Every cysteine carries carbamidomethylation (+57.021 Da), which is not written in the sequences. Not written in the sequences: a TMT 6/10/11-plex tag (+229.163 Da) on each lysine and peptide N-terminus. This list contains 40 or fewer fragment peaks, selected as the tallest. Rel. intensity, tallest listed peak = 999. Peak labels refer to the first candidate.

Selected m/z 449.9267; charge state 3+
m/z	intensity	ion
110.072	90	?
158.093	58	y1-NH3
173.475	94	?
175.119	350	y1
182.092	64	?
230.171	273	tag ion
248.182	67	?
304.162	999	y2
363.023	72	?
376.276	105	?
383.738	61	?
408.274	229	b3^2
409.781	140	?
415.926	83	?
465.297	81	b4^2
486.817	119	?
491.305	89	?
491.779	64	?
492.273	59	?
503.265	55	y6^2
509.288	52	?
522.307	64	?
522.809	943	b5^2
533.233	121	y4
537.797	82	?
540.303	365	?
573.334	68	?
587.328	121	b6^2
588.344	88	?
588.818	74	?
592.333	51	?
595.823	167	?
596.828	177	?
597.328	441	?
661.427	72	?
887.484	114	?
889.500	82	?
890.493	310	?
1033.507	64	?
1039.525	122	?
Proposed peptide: IKDNDER - almost certain
PTMs: only the fixed ones
Chemical formula: C51[13C]8H100N14[15N]2O19
Monoisotopic mass: 1346.7560 Da
Matched intensity: 48%
Cleavages seen: 5 of 6
Precursor neutral mass: 1346.758 Da

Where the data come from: The sample was obtained from Chlamydomonas reinhardtii. Digested with trypsin. Tandem mass spectra were obtained on Orbitrap Fusion by means of HCD fragmentation.